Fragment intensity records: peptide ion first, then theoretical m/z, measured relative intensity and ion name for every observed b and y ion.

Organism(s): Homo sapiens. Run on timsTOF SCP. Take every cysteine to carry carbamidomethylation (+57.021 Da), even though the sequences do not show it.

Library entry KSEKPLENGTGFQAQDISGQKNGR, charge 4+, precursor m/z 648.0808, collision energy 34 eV
(216.13 47) <b2>
(345.18 32) <b3>
(346.18 8) <y3>
(406.73 40) <b7++>
(473.27 30) <b4>
(487.75 41) <y9++>
(571.30 100) <b11++>
(587.30 62) <y11++>
(651.33 67) <y12++>
(659.36 18) <y6>
(683.41 6) <b6>
(746.39 48) <y7>
(753.38 50) <y14++>
(859.47 6) <y8>
(889.43 42) <y17++>
(974.50 24) <y9>
(1102.56 17) <y10>
(1173.60 27) <y11>

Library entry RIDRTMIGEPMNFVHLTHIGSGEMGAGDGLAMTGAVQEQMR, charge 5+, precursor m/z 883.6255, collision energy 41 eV
(306.16 25) <y2>
(385.22 91) <b3>
(387.21 60) <b6++>
(434.22 45) <y3>
(510.25 81) <y9++>
(563.26 52) <y4>
(611.29 36) <y11++>
(691.32 100) <y5>
(696.34 49) <y13++>
(790.39 8) <y6>
(830.92 50) <b14++>
(861.42 64) <y7>
(918.45 58) <y8>
(1019.49 8) <y9>
(1150.53 26) <y10>

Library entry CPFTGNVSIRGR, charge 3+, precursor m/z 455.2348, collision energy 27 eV
(232.14 19) <y2>
(251.17 24) <y4++>
(344.22 37) <y6++>
(388.24 27) <y3>
(405.16 25) <b3>
(429.75 56) <y8++>
(480.27 73) <y9++>
(501.33 17) <y4>
(553.81 100) <y10++>
(563.23 23) <b5>
(588.36 4) <y5>
(602.33 11) <y11++>
(677.27 17) <b6>
(687.43 29) <y6>
(801.47 20) <y7>
(858.49 11) <y8>
(959.54 24) <y9>

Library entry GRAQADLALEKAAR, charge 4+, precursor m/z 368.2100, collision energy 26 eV
(214.13 34) <b2>
(285.17 43) <b3>
(344.21 58) <y6++>
(413.23 38) <b4>
(445.29 68) <y4>
(484.26 32) <b5>
(574.33 100) <y5>
(577.32 25) <b11++>
(599.29 34) <b6>
(687.41 37) <y6>
(758.45 26) <y7>

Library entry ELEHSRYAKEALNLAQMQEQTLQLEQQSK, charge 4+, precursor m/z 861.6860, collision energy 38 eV
(243.13 54) <b2>
(362.20 71) <y3>
(372.18 10) <b3>
(490.26 100) <y4>
(493.74 59) <b8++>
(509.24 25) <b4>
(596.27 70) <b5>
(619.30 76) <y5>
(622.31 95) <b10++>
(657.83 79) <b11++>
(714.37 85) <b12++>
(732.39 87) <y6>
(771.39 56) <b13++>
(827.93 47) <b14++>
(859.92 45) <y14++>
(860.45 63) <y7>
(863.45 66) <b15++>
(927.48 59) <b16++>
(973.53 22) <y8>
(993.00 48) <b17++>
(1121.55 52) <b19++>
(1649.31 10) <b28++>

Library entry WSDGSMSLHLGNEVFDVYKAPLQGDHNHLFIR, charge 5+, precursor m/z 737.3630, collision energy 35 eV
(274.12 29) <b2>
(288.20 35) <y2>
(389.15 27) <b3>
(400.23 15) <y6++>
(435.27 8) <y3>
(446.17 51) <b4>
(468.76 52) <y7++>
(501.21 29) <b9++>
(526.28 58) <y8++>
(533.20 26) <b5>
(548.36 95) <y4>
(554.79 48) <y9++>
(557.75 45) <b10++>
(618.82 52) <y10++>
(675.36 23) <y11++>
(685.41 27) <y5>
(723.88 81) <y12++>
(757.34 38) <b14++>
(759.40 100) <y13++>
(799.46 54) <y6>
(823.45 42) <y14++>
(904.98 33) <y15++>
(936.52 29) <y7>
(937.92 8) <b17++>
(954.52 38) <y16++>
(1001.41 8) <b9>
(1012.03 31) <y17++>
(1085.56 31) <y18++>
(1108.56 34) <y9>
(1446.76 17) <y12>

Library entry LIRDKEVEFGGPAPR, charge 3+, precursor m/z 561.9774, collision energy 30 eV
(220.63 100) <y4++>
(272.17 47) <y2>
(313.70 51) <b5++>
(343.21 41) <y3>
(351.19 47) <y7++>
(378.22 42) <b6++>
(427.76 45) <b7++>
(440.26 54) <y4>
(492.28 41) <b8++>
(497.28 29) <y5>
(498.30 38) <b4>
(554.30 77) <y6>
(565.81 34) <b9++>
(626.40 49) <b5>
(701.37 37) <y7>
(729.38 50) <y13++>
(755.41 30) <b14++>
(755.44 40) <b6>
(830.42 44) <y8>
(854.51 11) <b7>
(929.48 13) <y9>
(983.55 35) <b8>

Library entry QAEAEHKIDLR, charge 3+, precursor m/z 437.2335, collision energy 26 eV
(288.20 100) <y2>
(391.24 54) <y6++>
(400.18 15) <b4>
(403.23 28) <y3>
(455.76 18) <y7++>
(491.28 28) <y8++>
(516.31 38) <y4>
(555.80 44) <y9++>
(644.41 36) <y5>
(781.47 30) <y6>
(910.51 32) <y7>
(981.55 16) <y8>

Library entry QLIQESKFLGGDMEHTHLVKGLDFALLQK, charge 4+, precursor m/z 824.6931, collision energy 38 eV
(242.15 78) <b2>
(275.17 70) <y2>
(355.23 45) <b3>
(388.26 100) <y3>
(414.23 49) <b7++>
(501.34 44) <y4>
(544.31 48) <b9++>
(566.84 46) <y10++>
(572.38 52) <y5>
(612.34 55) <b5>
(616.37 71) <y11++>
(672.92 51) <y12++>
(699.37 32) <b6>
(719.45 36) <y6>
(741.45 10) <y13++>
(791.97 91) <y14++>
(827.46 9) <b7>
(834.47 51) <y7>
(860.50 90) <y15++>
(925.02 57) <y16++>
(947.56 67) <y8>
(1004.58 43) <y9>
(1048.05 49) <y18++>
(1076.56 40) <y19++>
(1105.08 61) <y20++>
(1132.67 19) <y10>
(1161.62 25) <y21++>

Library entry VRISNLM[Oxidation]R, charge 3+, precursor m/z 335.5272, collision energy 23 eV
(256.18 100) <b2>
(322.15 61) <y2>
(369.26 64) <b3>
(375.20 92) <y6++>
(435.24 100) <y3>
(453.25 59) <y7++>
(456.29 24) <b4>
(549.28 29) <y4>
(570.34 30) <b5>